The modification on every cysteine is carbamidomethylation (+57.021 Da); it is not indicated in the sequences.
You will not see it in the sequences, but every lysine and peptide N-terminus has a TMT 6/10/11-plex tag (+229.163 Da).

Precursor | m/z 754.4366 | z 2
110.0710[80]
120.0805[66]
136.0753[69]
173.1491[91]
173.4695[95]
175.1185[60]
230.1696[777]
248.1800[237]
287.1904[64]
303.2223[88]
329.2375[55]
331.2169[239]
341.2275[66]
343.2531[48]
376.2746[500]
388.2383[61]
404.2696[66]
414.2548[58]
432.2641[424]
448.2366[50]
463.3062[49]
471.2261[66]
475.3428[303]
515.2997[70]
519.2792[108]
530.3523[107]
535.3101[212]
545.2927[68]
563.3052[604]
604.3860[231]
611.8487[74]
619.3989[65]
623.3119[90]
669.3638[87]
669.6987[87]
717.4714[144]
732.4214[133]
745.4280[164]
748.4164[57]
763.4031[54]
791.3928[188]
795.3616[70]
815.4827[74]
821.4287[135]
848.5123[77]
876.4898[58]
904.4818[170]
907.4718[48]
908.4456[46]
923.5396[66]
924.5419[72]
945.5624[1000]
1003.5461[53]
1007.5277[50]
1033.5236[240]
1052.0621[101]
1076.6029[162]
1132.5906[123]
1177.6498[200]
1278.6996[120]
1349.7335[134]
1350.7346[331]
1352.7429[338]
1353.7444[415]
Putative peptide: TTMPMIEVK, probability 0.99
Modifications: only the fixed ones
Calculated mass: 1506.8556 Da
Share of listed intensity explained: 61%
Bonds covered: 8 of 8
From protein: Glycogen synthase kinase 3-like protein (CTHT_0061960, G0SE04)
Location: 130-138
Taxon: Chaetomium thermophilum
Order taken from the database: none
Interpreted peaks: 230.17 -> tag ion | 303.22 -> a1 | 331.22 -> b1 | 376.27 -> y1 | 404.27 -> a2 | 414.25 -> b2-H2O | 432.26 -> b2 | 471.23 -> int PMIE | 475.34 -> y2 | 535.31 -> a3 | 545.29 -> b3-H2O | 563.31 -> b3 | 604.39 -> y3 | 717.47 -> y4 | 745.43 -> precursor-H2O(2+) | 763.40 -> a5 | 791.39 -> b5 | 848.51 -> y5 | 876.49 -> a6 | 904.48 -> b6 | 945.56 -> y6 | 1033.52 -> b7 | 1076.60 -> y7 | 1132.59 -> b8 | 1177.65 -> y8

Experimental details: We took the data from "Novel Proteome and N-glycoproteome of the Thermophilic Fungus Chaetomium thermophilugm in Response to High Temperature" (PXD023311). Species sampled: Thermochaetoides thermophila. The sample: strain: CGMCC 3.17990; material: mycelium; medium: CCM medium; time: 3 days growth; temperature: 30, 50 and 55 °C mixed in one TMT set; fraction: 12. Cleavage enzyme: trypsin. The spectra come from Q Exactive Plus, and fragmentation was by HCD.